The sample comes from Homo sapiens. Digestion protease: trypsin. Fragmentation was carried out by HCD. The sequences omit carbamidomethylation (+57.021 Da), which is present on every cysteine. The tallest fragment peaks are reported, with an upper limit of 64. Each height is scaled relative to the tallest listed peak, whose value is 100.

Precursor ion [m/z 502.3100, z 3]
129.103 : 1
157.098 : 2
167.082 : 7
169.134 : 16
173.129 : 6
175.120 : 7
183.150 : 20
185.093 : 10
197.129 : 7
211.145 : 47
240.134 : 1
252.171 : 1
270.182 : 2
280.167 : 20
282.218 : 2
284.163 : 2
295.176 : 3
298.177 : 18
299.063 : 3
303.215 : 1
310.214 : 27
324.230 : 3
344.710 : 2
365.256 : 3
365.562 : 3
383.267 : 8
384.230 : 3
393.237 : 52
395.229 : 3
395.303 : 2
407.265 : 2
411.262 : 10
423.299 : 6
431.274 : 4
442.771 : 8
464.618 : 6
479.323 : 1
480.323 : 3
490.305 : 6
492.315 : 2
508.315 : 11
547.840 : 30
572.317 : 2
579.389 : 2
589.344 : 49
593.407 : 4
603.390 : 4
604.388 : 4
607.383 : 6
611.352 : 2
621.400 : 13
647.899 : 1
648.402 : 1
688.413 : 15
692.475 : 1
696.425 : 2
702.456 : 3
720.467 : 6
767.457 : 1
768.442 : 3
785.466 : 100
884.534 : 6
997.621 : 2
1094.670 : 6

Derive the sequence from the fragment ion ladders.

Precursor m/z = 502.3100, charge = 3+, neutral mass = 1503.908 Da.

y ions read from the C-terminal end; the starting point is water plus a proton (19.018):
y1 175.120: +156.102 = R
y2 303.215: +128.095 = K
y3 431.274: +128.059 = Q
y5 589.344: +158.070 = maybe A + S, or G + T; order not shown
y6 688.413: +99.069 = V
y7 785.466: +97.053 = P
y8 884.534: +99.068 = V
y9 997.621: +113.087 = L/I
y10 1094.670: +97.049 = P
What remains between the final y ion and the whole peptide (MH+)? 410.25 = a gap, left open

b fragments, read from the N-terminus, starting with one proton (1.007):
b2 211.145: +210.138 = maybe L/I + P; order not shown
b3 298.177: +87.032 = S
b4 411.262: +113.085 = L/I
b5 508.315: +97.053 = P
b6 621.400: +113.085 = L/I
b7 720.467: +99.067 = V

The steps fix [210.138]SLPLVPV[158.070]QKR, where a mass stands for residues that they leave open. L stands for leucine or isoleucine, which have the same mass.

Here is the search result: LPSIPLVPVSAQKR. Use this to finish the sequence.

210.138 = LP (calculated 210.137)
158.070 = SA (calculated 158.069)
Calculated mass 1503.914 Da; observed 1503.908 Da.

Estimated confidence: 0.90
Fragment ions:
157.098,internal-PS-CO
167.082,internal-PS-H2O
169.134,internal-VP-CO
175.120,y1+
183.150,a2+
185.093,internal-PS
197.129,internal-VP
211.145,b2+
270.182,a3+
280.167,b3-H2O+
284.163,internal-PVS
295.176,y5++
298.177,b3+
303.215,y2+
310.214,internal-PLV
324.230,internal-IPL
344.710,y6++
383.267,a4+
384.230,y7-H2O++
393.237,y7++
395.229,internal-PSIP
407.265,internal-PLVP
411.262,b4+
423.299,internal-IPLV
431.274,y3+
442.771,y8++
464.618,y13+++
480.323,a5+
490.305,b5-H2O+
508.315,b5+
547.840,y10++
572.317,y5-NH3+
589.344,y5+
593.407,a6+
603.390,b6-H2O+
604.388,y11++
607.383,internal-PSIPLV
611.352,internal-PVSAQK
621.400,b6+
647.899,y12++
648.402,y12++ 13C
688.413,y6+
692.475,a7+
696.425,y13++
702.456,b7-H2O+
720.467,b7+
767.457,y7-H2O+
768.442,y7-NH3+
785.466,y7+
884.534,y8+
997.621,y9+
1094.670,y10+